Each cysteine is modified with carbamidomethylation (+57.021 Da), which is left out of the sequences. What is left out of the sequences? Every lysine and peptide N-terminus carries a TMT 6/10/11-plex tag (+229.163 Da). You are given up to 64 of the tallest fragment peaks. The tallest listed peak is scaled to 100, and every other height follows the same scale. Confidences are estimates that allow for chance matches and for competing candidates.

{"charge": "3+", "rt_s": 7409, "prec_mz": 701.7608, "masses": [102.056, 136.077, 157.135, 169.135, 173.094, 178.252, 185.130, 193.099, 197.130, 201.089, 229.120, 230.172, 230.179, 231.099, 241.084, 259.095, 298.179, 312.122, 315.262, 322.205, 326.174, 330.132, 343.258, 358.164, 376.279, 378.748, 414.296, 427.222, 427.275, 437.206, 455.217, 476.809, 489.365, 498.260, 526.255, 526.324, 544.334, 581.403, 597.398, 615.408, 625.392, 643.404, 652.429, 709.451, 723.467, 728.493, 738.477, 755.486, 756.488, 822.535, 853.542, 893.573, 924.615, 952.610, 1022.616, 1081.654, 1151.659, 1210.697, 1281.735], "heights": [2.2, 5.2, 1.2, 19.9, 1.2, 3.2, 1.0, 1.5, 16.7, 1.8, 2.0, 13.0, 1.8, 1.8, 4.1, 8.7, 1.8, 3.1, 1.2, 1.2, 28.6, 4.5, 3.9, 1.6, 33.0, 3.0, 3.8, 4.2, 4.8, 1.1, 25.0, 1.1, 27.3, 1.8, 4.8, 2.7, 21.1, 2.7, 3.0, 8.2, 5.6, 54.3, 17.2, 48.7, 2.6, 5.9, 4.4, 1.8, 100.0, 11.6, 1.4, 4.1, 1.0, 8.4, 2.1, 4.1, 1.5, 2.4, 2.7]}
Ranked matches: no peptide assigned

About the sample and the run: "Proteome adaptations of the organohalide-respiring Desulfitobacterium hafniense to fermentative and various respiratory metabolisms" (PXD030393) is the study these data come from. The biological material was derived from Desulfitobacterium hafniense DCB-2. Conditions of this sample: strain: DCB-2; material: cells; extract: OFF-Gel peptide fraction; fraction: 02. Cleavage enzyme: trypsin. Run on Orbitrap Fusion Lumos, fragmented with HCD.